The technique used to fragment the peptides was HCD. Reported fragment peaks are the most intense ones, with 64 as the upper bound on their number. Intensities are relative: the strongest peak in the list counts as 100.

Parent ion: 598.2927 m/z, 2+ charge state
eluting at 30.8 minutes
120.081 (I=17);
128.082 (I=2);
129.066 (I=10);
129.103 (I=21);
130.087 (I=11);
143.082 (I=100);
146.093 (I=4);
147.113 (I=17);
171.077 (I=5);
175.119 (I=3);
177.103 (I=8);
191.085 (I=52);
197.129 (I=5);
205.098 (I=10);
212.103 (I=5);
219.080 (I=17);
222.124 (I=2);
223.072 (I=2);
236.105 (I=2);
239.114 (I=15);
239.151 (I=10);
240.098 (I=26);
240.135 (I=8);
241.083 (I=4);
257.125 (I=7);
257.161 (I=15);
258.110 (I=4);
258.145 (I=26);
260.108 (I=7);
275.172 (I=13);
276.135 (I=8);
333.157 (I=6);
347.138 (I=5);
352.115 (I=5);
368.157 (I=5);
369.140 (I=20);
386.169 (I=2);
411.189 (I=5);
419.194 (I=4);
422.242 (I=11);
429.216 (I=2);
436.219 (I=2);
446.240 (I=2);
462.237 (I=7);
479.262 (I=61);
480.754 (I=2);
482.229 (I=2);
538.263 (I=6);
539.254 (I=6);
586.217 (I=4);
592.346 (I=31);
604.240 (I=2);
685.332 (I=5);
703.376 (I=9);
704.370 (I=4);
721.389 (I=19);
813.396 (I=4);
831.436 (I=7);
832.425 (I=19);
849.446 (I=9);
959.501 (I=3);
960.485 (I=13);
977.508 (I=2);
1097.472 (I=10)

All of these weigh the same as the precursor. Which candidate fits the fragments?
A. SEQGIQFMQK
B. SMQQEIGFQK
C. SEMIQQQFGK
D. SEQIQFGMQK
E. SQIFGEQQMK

Pick B, SMQQEIGFQK.

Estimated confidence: 99%
Assignments: 120.081 imm. F, 129.103 y(1)-H2O, 130.087 y(1)-NH3, 147.113 y(1), 177.103 GF-CO internal, 191.085 a(2), 205.098 GF internal, 219.080 b(2), 240.098 QE-H2O internal, 257.125 QQ internal, 257.161 y(2)-H2O, 258.110 QE internal, 258.145 y(2)-NH3, 260.108 MQ internal, 275.172 y(2), 276.135 FQ internal, 333.157 GFQ internal, 347.138 b(3), 368.157 QQE-H2O internal, 386.169 QQE internal, 422.242 y(3), 446.240 IGFQ internal, 462.237 y(4)-NH3, 479.262 y(4), 592.346 y(5), 604.240 b(5), 703.376 y(6)-H2O, 721.389 y(6), 831.436 y(7)-H2O, 832.425 y(7)-NH3, 849.446 y(7), 959.501 y(8)-H2O, 960.485 y(8)-NH3, 977.508 y(8)